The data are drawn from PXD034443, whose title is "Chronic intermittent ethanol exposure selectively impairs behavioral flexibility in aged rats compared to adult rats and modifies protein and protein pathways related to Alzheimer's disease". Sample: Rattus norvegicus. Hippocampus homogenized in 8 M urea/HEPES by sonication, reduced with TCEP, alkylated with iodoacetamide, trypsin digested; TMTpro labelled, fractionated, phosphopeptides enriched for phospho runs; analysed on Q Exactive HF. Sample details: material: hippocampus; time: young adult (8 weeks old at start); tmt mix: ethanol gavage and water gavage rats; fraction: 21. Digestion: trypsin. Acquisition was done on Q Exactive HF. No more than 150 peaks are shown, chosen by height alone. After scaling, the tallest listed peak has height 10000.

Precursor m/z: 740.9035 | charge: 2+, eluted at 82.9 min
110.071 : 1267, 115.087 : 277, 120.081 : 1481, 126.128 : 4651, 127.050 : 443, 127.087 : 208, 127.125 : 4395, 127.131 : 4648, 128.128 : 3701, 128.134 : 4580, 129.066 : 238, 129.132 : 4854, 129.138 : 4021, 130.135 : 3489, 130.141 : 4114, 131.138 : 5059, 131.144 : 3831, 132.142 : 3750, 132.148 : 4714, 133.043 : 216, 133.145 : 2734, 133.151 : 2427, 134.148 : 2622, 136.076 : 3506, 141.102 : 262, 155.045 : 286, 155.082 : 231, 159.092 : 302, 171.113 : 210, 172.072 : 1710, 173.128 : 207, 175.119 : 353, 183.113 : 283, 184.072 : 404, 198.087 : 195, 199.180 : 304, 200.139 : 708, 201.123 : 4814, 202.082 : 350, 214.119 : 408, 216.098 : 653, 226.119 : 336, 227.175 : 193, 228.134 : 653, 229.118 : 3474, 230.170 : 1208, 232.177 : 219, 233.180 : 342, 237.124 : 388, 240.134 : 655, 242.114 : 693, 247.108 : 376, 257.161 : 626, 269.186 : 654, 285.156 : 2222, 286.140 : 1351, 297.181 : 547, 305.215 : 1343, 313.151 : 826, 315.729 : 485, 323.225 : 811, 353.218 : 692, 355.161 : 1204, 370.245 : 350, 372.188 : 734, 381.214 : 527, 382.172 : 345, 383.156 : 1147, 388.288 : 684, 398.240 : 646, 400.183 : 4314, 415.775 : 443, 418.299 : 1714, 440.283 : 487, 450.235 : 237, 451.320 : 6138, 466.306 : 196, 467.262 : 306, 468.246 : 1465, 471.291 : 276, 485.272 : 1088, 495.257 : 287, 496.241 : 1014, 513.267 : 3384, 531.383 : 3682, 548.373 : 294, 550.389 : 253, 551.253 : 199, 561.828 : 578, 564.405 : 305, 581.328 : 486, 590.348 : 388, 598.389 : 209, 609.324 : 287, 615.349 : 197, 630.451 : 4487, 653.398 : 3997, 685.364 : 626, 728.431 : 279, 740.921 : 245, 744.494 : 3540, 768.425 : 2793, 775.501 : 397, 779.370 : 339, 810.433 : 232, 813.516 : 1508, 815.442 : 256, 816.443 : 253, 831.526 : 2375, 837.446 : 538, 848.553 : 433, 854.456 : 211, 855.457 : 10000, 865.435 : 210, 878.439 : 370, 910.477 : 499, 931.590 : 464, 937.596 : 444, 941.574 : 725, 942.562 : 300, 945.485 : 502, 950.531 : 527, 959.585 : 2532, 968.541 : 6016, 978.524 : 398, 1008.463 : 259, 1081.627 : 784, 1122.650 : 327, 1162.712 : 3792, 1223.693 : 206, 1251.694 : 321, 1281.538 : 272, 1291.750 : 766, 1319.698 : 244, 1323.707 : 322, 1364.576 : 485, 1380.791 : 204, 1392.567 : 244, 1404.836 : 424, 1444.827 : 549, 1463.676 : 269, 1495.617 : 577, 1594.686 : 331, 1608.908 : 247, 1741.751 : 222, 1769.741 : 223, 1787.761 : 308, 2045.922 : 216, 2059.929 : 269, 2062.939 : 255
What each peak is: 451.32 [y1] | 653.40 [y3] | 768.43 [y4] | 855.46 [y5] | 968.54 [y6] | 1081.63 [y7] | 229.12 [b2] | 286.14 [b3] | 400.18 [b4] | 513.27 [b5] | 837.45 [y5-H2O] | 950.53 [y6-H2O] | 382.17 [b4-H2O] | 383.16 [b4-NH3] | 495.26 [b5-H2O] | 496.24 [b5-NH3] | 609.32 [b6-NH3] | 201.12 [a2] | 372.19 [a4] | 485.27 [a5] | 171.11 [IG internal] | 172.07 [GN internal] | 199.18 [II-CO internal] | 200.14 [NI-CO internal] | 227.18 [II internal] | 228.13 [NI internal] | 285.16 [IGN internal] | 398.24 [IGNI internal] | 305.22 [tag ion] | 126.13 [tag reporter] | 127.13 [tag reporter] | 127.13 [tag reporter] | 128.13 [tag reporter] | 128.13 [tag reporter] | 129.13 [tag reporter] | 129.14 [tag reporter] | 130.14 [tag reporter] | 130.14 [tag reporter] | 131.14 [tag reporter] | 131.14 [tag reporter] | 132.14 [tag reporter] | 132.15 [tag reporter] | 133.15 [tag reporter] | 133.15 [tag reporter] | 134.15 [tag reporter]
Proposed peptide: DIGNIISDAMK(+304.21)
Match probability: 99%
Elemental formula: C57[13C]7H110N14[15N]2O21S
Precursor mass error: -0.2 ppm
Matched intensity: 65%
Neutral mass: 1479.792 Da